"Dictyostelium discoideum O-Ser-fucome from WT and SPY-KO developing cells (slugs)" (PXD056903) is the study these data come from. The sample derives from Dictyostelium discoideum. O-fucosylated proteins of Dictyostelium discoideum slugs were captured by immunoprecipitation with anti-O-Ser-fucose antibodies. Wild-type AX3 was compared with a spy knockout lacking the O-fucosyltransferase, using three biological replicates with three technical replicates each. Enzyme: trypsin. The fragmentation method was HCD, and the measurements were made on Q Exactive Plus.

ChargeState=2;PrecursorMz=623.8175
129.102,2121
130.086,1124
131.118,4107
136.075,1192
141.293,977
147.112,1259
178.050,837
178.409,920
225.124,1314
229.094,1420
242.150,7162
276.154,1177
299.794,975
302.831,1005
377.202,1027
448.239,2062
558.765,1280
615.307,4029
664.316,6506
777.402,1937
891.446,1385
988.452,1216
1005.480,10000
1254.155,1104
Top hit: IQNNITDATEK (very strong, 99%)
Chemical formula: C51H87N15O21
Calculated mass: 1245.6201 Da
Bond coverage: 8 of 10
Source protein: Rho GTPase-activating protein gacC (gacC, Q54PG5)
Location: 283-293
Taxon: Dictyostelium discoideum
Precursor neutral mass: 1245.620 Da
Residues whose order the peaks leave open: I1-Q2, T6-D7
Ion assignments:
* 129.102 = y1-H2O
* 130.086 = y1-NH3
* 147.112 = y1
* 225.124 = b2-NH3
* 229.094 = internal NN
* 242.150 = b2
* 276.154 = y2
* 377.202 = y3
* 448.239 = y4
* 558.765 = y10-NH3²⁺
* 615.307 = precursor-NH3²⁺
* 664.316 = y6
* 777.402 = y7
* 891.446 = y8
* 988.452 = y9-NH3
* 1005.480 = y9